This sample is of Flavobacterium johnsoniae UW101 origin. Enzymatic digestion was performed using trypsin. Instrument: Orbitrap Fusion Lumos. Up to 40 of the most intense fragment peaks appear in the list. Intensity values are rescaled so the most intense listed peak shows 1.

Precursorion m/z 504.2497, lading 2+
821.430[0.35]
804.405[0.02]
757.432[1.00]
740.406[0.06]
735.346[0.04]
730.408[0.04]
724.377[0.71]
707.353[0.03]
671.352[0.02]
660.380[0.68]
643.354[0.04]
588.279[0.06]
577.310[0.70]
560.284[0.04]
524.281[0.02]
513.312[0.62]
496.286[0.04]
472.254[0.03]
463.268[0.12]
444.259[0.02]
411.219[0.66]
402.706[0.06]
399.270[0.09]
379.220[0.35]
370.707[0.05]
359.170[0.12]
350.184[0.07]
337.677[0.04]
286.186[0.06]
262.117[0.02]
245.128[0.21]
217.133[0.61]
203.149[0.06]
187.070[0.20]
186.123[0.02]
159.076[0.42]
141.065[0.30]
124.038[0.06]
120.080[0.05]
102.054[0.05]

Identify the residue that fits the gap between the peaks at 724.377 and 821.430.
The residue matching the gap of 97.053 is proline (P), residue mass 97.053.

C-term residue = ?
Arginine, written R.

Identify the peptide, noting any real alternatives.
GEPFNLM(+15.99)R(+28.03) (0.90)

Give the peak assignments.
{"757.432": "y6-CH4SO", "724.377": "y5", "577.310": "y4", "660.380": "y5-CH4SO", "411.219": "y6 2+", "513.312": "y4-CH4SO", "217.133": "internal PF-CO", "159.076": "a2", "379.220": "y6-CH4SO 2+", "821.430": "y6", "245.128": "internal PF", "187.070": "b2", "359.170": "internal PFN", "463.268": "y3", "399.270": "y3-CH4SO", "350.184": "y2", "402.706": "y6-NH3 2+", "286.186": "y2-CH4SO", "203.149": "y1", "102.054": "Imm-E", "120.080": "Imm-F", "560.284": "y4-NH3", "707.353": "y5-NH3", "472.254": "parent-CH4SO 2+", "262.117": "internal FN", "804.405": "y6-NH3", "186.123": "y1-NH3"}

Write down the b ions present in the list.
b2.

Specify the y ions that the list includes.
y1, y2, y3, y4, y5 and y6.

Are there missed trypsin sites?
Missed sites: 0.

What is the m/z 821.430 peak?
The ion y6 accounts for m/z 821.430: the last 6 residues (PFNLMR), charge 1+.